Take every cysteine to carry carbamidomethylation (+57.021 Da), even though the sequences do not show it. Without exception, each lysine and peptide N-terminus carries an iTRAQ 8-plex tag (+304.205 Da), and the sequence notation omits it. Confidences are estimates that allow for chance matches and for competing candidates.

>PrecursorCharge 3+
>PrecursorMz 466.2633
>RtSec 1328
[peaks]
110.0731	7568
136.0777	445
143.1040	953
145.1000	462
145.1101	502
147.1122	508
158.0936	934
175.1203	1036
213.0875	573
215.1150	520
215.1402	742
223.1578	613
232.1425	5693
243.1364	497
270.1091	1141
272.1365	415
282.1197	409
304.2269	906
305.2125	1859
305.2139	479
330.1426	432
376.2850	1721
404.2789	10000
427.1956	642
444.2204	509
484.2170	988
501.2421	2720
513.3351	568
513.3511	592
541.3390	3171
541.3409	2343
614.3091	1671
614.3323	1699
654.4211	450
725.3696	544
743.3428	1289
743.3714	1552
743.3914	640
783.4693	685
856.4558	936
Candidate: VHIEIGPDGR
Probability correct: 0.99
PTMs: only the fixed ones | Molecular formula: C54[13C]7H101N18[15N]O18 | Error: -6.9 ppm | Share of listed intensity explained: 76% | Bond coverage: 8 of 9 | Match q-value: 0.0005 | Neutral mass: 1395.768 Da | Order not fixed by the main ion series: P7-D8
Marked peaks: y(1) at 175.1203 | y(2) at 232.1425 | y(4) at 444.2204 | y(5) at 501.2421 | y(6) at 614.3323 | y(7) at 743.3714 | y(8) at 856.4558 | b(1) at 404.2789 | b(2) at 541.3409 | b(3) at 654.4211 | b(4) at 783.4693 | y(1)-NH3 at 158.0936 | y(2)-NH3 at 215.1150 | y(3)-NH3 at 330.1426 | y(4)-NH3 at 427.1956 | y(5)-NH3 at 484.2170 | y(7)-H2O at 725.3696 | a(1) at 376.2850 | a(2) at 513.3511 | internal PD at 213.0875 | internal IE-CO at 215.1402 | internal IE at 243.1364 | internal GPD at 270.1091 | imm H at 110.0731 | whole tag at 305.2139

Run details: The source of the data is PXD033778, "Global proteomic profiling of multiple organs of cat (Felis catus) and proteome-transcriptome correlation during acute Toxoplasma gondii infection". The sample comes from Felis catus. The sample: time: 7 days post-infection. Enzyme: trypsin. Tandem mass spectra were obtained on TripleTOF 5600.